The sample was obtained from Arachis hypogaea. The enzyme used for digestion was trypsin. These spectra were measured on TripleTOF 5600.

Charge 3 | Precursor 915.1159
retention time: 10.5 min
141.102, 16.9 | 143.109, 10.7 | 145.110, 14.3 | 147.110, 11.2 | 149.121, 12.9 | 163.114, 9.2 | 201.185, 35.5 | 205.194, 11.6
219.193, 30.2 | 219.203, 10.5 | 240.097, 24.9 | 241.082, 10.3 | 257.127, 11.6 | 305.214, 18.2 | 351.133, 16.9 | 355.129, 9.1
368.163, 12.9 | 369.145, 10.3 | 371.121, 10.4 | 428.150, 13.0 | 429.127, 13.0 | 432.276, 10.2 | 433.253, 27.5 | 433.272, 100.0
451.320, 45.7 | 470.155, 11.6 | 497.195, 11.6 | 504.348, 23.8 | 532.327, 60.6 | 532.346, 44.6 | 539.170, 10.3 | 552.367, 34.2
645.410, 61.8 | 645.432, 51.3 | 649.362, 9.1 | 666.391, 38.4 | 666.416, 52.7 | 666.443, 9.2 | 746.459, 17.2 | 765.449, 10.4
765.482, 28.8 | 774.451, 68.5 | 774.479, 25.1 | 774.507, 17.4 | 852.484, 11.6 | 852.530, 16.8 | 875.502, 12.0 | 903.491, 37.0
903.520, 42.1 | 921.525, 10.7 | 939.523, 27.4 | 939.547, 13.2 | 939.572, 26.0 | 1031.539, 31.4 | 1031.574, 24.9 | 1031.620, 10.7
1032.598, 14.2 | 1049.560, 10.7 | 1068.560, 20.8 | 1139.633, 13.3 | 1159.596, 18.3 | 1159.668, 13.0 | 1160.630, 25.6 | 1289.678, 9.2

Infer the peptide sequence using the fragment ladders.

Precursor: m/z 915.1159; charge: 3+; neutral mass: 2742.326 Da.

In the y series, reading runs from the C-terminus and begins at water plus a proton (19.018):
y1 451.320: +432.302 = K(+304.21)
y2 552.367: +101.047 = T
y3 666.416: +114.049 = N
y4 765.482: +99.066 = V
y5 852.530: +87.048 = S
y6 939.547: +87.017 = S
y8 1139.633: +200.086 = perhaps A + E (order unknown)
Remainder from the last y ion to MH+: 1603.70 = a gap that this step does not resolve

Stepping through the b ions from the N-terminus, beginning from a proton (1.007):
b1 433.272: +432.265 = Q with the terminal +304.21
b2 532.346: +99.074 = V
b3 645.432: +113.086 = L/I
b4 774.479: +129.047 = E
b5 903.520: +129.041 = E
b6 1031.574: +128.054 = Q

Between the cleavages of b 1031.574 and y 1139.633, by the precursor mass: 573.13 = a gap that this step does not resolve

Together the steps give [iTRAQ8plex]-QVLEEQ(573.13 Da)(200.086 Da)SSVNTK[iTRAQ8plex], with each open stretch written as its mass. L is written for L/I.

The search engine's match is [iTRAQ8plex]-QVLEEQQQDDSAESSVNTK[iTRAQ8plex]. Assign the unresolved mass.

Gap 573.13 -> QQDDS (573.203)
Gap 200.086 -> AE (200.080)
The whole peptide comes to 2742.377 Da, against 2742.326 measured.

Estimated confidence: secure, 99%
Explained peaks: y1 = 451.320, y2 = 552.367, y3 = 666.416, y4 = 765.482, y5 = 852.530, y6 = 939.547, y8 = 1139.633, b1 = 433.272, b2 = 532.346, b3 = 645.432, b4 = 774.479, b5 = 903.520, b6 = 1031.574, y6-18 = 921.525, a2 = 504.348, whole tag = 305.214